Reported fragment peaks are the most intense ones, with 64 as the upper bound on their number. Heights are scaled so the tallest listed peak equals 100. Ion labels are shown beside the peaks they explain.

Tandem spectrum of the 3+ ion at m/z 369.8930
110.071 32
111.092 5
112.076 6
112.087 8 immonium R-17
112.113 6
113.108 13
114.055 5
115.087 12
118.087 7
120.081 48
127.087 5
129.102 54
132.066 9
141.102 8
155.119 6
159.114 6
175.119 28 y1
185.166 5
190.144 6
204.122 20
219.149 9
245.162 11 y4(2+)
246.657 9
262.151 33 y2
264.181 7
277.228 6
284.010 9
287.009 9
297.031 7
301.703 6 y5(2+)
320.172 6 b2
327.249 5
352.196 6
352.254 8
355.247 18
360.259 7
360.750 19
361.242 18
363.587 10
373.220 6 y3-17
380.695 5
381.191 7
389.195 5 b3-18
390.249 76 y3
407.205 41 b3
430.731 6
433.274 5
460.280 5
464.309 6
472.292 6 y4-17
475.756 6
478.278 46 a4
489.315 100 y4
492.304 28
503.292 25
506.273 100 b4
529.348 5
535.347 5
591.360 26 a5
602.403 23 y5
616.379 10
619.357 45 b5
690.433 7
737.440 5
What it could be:
- RYSVIVKSR | 99%
Modified residues: none | Theoretical neutral mass: 1106.6560 Da | Error: +1.0 ppm | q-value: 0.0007 | Observed mass: 1106.657 Da | Residues whose order the peaks leave open: R1-Y2
Probable co-eluting peptide: RVVHIIQSR (3+, m/z 369.90): b3 = 355.25, b4 = 492.30, y4 = 503.29, y5 = 616.38

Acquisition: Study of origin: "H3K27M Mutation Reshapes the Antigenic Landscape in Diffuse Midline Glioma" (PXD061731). The sample originates from Homo sapiens. Sample details: strain: BT245; material: cells; genotype: H3K27M knockout (mutant H3F3A allele disrupted); health: diffuse midline glioma, H3K27-altered; treatment: untreated; medium: tumour stem medium; extract: HLA class I immunoprecipitation (W6/32). No protease was added before measurement. The spectra come from Orbitrap Exploris 480, and fragmentation was by HCD.